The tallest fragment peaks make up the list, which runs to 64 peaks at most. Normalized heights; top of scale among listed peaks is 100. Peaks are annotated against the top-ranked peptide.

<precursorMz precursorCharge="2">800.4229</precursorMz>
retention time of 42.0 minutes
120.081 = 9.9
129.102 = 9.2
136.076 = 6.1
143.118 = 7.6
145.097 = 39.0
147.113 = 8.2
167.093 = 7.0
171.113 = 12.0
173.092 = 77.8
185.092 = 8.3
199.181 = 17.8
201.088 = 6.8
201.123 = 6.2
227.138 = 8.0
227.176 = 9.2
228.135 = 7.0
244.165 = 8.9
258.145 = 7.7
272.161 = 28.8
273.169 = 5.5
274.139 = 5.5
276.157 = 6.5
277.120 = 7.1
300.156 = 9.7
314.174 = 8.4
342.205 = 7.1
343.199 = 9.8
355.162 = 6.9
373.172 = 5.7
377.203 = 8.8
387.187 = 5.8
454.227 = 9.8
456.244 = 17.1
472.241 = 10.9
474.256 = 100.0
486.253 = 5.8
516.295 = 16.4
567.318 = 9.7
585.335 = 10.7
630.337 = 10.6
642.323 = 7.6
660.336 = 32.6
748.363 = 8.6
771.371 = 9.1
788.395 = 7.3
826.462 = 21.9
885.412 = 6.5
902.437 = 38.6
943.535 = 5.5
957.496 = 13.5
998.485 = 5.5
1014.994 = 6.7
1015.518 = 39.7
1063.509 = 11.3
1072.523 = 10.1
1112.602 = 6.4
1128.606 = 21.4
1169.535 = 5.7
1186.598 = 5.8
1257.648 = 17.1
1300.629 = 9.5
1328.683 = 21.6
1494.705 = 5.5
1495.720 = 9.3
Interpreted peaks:
* 147.113 = y1 +K
* 276.157 = y2 +E
* 377.203 = y3 +T
* 474.256 = y4 +P
* 660.336 = y5 +W
* 788.395 = y6 +Q
* 902.437 = y7 +N
* 1015.518 = y8 +L
* 1128.606 = y9 +L
* 1257.648 = y10 +E
* 1328.683 = y11 +A
* 173.092 = b2 +TA
* 272.161 = b3 +V
* 343.199 = b4 +A
* 472.241 = b5 +E
* 129.102 = y1-H2O
* 258.145 = y2-H2O
* 456.244 = y4-H2O
* 642.323 = y5-H2O
* 771.371 = y6-NH3
* 885.412 = y7-NH3
* 454.227 = b5-H2O
* 567.318 = b6-H2O
* 145.097 = a2
* 244.165 = a3
* 143.118 = internal AV-CO
* 171.113 = internal AV
* 199.181 = internal LL-CO
* 201.088 = internal AE
* 227.176 = internal LL
* 228.135 = internal LN
* 300.156 = internal VAE
* 314.174 = internal AEL
Top candidate: TAVAELLNQWPTEK (99%)
Mods: none; Molecular formula: C72H114N18O23; Precursor error: +0.5 ppm; Explained intensity: 71%; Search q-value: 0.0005; Specificity: one end was not made by the enzyme

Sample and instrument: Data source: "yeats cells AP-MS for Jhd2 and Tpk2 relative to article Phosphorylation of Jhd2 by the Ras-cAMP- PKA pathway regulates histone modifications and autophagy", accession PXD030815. Sample organism: Saccharomyces cerevisiae. Enzymatic digestion was performed using trypsin. Fragment spectra were generated by HCD and measured on Q Exactive HF.